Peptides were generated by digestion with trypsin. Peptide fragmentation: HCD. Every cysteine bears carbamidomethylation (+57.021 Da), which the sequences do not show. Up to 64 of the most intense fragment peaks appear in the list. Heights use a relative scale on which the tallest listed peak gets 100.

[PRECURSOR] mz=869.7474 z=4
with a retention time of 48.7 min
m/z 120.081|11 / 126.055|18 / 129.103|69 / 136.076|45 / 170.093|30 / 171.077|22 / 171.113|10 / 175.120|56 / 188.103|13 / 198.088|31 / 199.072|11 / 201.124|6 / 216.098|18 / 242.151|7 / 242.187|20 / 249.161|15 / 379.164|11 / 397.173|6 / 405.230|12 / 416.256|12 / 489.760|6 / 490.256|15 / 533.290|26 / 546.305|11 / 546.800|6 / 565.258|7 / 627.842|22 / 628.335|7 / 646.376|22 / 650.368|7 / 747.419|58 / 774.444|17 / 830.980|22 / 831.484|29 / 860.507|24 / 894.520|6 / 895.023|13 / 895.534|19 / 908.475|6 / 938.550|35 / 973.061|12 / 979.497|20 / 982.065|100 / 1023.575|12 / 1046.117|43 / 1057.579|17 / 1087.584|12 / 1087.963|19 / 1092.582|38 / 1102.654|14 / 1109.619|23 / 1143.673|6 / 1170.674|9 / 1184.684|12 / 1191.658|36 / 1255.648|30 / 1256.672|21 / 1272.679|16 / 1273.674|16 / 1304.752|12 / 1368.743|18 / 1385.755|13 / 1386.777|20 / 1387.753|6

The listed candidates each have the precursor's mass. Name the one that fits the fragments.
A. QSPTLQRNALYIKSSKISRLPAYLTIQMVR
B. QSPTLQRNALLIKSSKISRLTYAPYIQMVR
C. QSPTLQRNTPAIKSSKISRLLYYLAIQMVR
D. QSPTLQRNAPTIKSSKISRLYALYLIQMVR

A fits best. Matching b and y ions: 20 for A, 6 for B, 5 for C and 5 for D.

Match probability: 99%
Fragment annotation: 136.076 (imm Y), 175.120 (y1), 188.103 (a2), 198.088 (b2-18), 199.072 (b2-17), 201.124 (internal-IS), 216.098 (b2), 242.151 (internal-LQ), 242.187 (internal-IK), 397.173 (b4-17), 405.230 (y3), 489.760 (b9-18^2), 490.256 (b9-17^2), 533.290 (y4), 546.305 (b10-18^2), 546.800 (b10-17^2), 627.842 (b11-18^2), 628.335 (b11-17^2), 646.376 (y5), 747.419 (y6), 774.444 (y13^2), 830.980 (y14^2), 831.484 (y14^2 isotope), 860.507 (y7), 895.023 (y15^2), 908.475 (b8-17), 938.550 (y16^2), 973.061 (y17-18^2), 979.497 (b9-17), 982.065 (y17^2), 1023.575 (y8), 1046.117 (y18^2), 1092.582 (b10-17), 1102.654 (y19^2), 1109.619 (b10), 1191.658 (y10), 1255.648 (b11-17), 1272.679 (b11), 1273.674 (b11 isotope), 1304.752 (y11), 1368.743 (b12-17), 1385.755 (b12)